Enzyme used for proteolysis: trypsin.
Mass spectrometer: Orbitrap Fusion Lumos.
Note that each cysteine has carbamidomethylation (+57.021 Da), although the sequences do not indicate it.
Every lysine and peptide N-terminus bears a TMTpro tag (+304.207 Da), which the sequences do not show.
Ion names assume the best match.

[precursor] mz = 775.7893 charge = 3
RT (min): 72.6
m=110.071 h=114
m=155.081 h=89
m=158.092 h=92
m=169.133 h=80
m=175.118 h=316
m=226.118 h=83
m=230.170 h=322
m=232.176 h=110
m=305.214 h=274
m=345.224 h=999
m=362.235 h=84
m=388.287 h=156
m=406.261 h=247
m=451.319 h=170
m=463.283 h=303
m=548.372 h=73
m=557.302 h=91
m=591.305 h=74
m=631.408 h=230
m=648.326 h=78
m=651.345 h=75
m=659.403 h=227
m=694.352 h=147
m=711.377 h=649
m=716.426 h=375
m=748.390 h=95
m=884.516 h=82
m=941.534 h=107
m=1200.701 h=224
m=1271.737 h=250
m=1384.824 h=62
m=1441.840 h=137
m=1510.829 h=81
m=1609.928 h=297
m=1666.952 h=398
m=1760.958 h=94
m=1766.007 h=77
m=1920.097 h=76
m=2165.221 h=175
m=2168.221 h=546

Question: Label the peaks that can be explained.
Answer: 175.12 y1 | 345.22 y3 | 557.30 y5 | 711.38 y7 | 1200.70 y9 | 1271.74 y10 | 1384.82 y11 | 1441.84 y12 | 1609.93 y14 | 1666.95 y15 | 1766.01 y16 | 1920.10 y18 | 406.26 b1 | 463.28 b2 | 659.40 b4 | 716.43 b5 | 884.52 b7 | 941.53 b8 | 158.09 y1-NH3 | 694.35 y7-NH3 | 631.41 a4 | 155.08 internal GP | 226.12 internal GPA | 305.21 whole tag

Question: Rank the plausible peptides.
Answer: TGPVGPAGLAGKPGPDGLR
Reliability: 0.99
Not ruled out: none in contention

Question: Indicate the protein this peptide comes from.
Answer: Collagen alpha-2(XI) chain (Col11a2, Q64739), residues 1350 to 1368.